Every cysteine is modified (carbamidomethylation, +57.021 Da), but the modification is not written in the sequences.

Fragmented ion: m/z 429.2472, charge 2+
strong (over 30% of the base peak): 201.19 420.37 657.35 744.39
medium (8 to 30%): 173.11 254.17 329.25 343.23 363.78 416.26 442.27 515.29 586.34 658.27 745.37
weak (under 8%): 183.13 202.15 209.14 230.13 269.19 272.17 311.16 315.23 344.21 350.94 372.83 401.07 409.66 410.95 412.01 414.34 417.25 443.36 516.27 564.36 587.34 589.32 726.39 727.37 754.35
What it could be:
1. ISAAVFHL (confidence 99%)
Chemical formula: C41H64N10O10 | Theoretical neutral mass: 856.4807 Da | Precursor mass error: -1.0 ppm | Explained intensity: 90% | Bonds covered: 6 of 7 | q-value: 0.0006 | Termini: one end was not made by the enzyme
Peak labels: 173.11 a2 | 183.13 b2-H2O | 201.19 b2 | 254.17 b3-H2O | 269.19 y2 | 272.17 b3 | 315.23 a4 | 329.25 y6^2+ | 343.23 b4 | 363.78 b7^2+ or y7-H2O^2+ | 372.83 y7^2+ | 414.34 a5 | 416.26 y3 | 417.25 y3 isotope | 420.37 prec-H2O^2+ | 442.27 b5 | 443.36 b5 isotope | 515.29 y4 | 516.27 y4 isotope | 586.34 y5 | 587.34 y5 isotope | 589.32 b6 | 657.35 y6 | 658.27 y6 isotope | 744.39 y7 | 745.37 y7 isotope

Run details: Sample details: run type: standard; material: synthetic tryptic peptide pool. Note that the data were acquired on Orbitrap Fusion ETD with CID fragmentation. The fragment scans are low resolution (about ±0.5 m/z). Sample: chemically synthesised peptides.